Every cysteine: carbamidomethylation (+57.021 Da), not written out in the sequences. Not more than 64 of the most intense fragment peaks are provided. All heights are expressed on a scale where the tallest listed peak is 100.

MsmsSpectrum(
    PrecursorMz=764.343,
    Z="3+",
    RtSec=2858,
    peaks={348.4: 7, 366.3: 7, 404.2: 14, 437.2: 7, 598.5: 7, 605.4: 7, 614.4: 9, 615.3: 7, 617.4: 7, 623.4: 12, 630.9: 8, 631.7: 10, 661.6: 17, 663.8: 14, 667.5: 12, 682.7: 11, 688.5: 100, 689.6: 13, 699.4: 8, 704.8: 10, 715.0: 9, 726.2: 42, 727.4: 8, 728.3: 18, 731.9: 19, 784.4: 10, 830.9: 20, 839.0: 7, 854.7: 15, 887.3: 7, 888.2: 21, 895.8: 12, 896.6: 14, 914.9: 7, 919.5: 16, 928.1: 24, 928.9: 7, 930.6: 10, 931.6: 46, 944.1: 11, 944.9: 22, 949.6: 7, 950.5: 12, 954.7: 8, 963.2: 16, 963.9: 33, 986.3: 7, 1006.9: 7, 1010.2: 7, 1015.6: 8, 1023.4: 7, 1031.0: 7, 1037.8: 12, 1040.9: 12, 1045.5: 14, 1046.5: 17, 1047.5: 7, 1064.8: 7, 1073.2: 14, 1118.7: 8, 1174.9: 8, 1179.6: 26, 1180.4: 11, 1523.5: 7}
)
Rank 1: DLHAM(+15.99)AEMMAENYHNIWAK
Match probability: 95%
Mods: oxidation on M5
Elemental formula: C99H147N27O30S3
Calculated mass: 2289.9969 Da
Bond coverage: 15 of 18
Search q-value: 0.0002
Organism: Mus musculus
Neutral mass: 2290.007 Da
Order not shown by the fragments: A6-E7, A10-E11
What each peak is: 366.3 b3, 404.2 y3, 437.2 b4, 614.4 y5-NH3 or y10-H2O 2+, 623.4 y10 2+, 688.5 y17 3+, 726.2 y18 3+, 784.4 b7, 830.9 b14 2+, 854.7 y14 2+, 888.2 b15 2+, 928.1 y15 2+, 931.6 y7, 944.9 b16 2+, 1037.8 b17 2+, 1045.5 y8, 1046.5 b9, 1047.5 b9 isotope, 1073.2 b18 2+, 1523.5 b13

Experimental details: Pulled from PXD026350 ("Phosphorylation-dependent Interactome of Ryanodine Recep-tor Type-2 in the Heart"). The biological material was derived from Mus musculus. The sample: material: heart ventricle lysate. Protein cleavage by trypsin. Peptides were fragmented with CID and the spectra were recorded on LTQ Orbitrap Discovery. Low-resolution MS/MS; allow 0.5 m/z on fragment masses.